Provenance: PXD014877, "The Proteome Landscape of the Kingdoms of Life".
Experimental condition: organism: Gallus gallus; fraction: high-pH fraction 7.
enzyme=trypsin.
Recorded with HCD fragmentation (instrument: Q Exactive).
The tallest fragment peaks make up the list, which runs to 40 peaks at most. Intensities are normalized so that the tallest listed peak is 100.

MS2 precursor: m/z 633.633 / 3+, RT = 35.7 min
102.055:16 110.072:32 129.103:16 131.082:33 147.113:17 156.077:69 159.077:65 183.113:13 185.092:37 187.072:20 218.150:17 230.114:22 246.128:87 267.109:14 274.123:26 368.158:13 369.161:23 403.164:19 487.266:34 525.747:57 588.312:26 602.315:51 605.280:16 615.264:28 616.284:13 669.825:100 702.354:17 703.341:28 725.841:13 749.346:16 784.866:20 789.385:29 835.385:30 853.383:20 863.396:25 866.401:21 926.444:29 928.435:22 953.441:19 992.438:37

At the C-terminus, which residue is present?
Arginine, symbol R.

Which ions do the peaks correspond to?
- y4, 487.266
- y5, 588.312
- y7, 702.354
- y8, 789.385
- y9, 926.444
- y13²⁺, 669.825
- y15²⁺, 784.866
- b2, 159.077
- b3, 230.114
- a2, 131.082
- E immonium, 102.055
- H immonium, 110.072

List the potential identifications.
SAATTEPESVHSGGTPSQR
Certainty: 0.99

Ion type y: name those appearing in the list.
y4, y5, y7, y8, y9, y13 and y15.

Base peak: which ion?
The signal at m/z 669.825 corresponds to y13²⁺, namely the last 13 residues (PESVHSGGTPSQR), charge 2+.